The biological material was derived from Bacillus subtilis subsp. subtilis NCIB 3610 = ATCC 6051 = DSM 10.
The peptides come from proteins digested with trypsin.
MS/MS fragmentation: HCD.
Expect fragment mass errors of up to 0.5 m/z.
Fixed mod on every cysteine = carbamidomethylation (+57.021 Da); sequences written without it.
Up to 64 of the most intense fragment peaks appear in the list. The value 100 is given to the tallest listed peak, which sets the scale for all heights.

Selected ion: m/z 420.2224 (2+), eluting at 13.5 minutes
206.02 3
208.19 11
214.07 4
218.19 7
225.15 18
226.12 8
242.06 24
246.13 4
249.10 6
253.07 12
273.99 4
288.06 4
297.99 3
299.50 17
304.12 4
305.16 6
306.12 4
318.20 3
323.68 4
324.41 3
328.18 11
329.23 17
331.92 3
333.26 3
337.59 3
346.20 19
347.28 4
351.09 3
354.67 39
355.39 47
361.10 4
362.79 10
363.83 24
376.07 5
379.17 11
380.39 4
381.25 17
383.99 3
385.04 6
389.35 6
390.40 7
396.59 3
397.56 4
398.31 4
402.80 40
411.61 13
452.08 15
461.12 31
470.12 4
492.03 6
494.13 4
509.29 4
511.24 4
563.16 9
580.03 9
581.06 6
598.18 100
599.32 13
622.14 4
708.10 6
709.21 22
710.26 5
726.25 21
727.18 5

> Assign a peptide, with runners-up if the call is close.
1. IQHDQAK (firm)

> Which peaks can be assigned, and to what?
- 214.07: a2
- 218.19: y2
- 225.15: b2-NH3
- 242.06: b2
- 299.50: y5^2
- 328.18: y3-H2O
- 346.20: y3
- 351.09: a3
- 354.67: y6-H2O^2
- 361.10: b3-H2O
- 363.83: y6^2
- 379.17: b3
- 461.12: y4
- 494.13: b4
- 598.18: y5
- 599.32: y5 iso1
- 622.14: b5
- 709.21: y6-NH3
- 710.26: y6-NH3 iso1
- 726.25: y6
- 727.18: y6 iso1

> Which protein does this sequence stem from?
Cell division protein SepF (sepF, O31728), residues 95 to 101.

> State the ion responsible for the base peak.
The ion observed at m/z 598.18 is y5. It represents the last 5 residues (HDQAK), charge 1+.